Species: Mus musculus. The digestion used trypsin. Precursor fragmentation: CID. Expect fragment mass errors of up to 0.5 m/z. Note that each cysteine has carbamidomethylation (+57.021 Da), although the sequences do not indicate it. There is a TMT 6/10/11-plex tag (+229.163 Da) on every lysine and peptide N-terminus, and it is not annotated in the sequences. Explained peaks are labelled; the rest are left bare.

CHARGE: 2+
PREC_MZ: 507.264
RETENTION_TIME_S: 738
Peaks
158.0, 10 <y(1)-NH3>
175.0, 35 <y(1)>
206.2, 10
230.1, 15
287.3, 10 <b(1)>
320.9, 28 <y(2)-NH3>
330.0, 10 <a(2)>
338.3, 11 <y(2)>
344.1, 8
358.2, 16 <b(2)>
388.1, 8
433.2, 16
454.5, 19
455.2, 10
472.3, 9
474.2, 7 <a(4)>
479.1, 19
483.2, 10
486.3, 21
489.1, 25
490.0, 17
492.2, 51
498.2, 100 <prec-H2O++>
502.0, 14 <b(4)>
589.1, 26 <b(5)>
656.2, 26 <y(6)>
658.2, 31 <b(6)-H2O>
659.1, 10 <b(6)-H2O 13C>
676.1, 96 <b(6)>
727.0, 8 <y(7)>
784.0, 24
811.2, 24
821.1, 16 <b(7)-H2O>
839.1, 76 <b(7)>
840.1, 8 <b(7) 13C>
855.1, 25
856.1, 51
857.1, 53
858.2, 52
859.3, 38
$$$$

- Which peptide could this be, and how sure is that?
  GAGSSSYR
Estimated confidence: 99%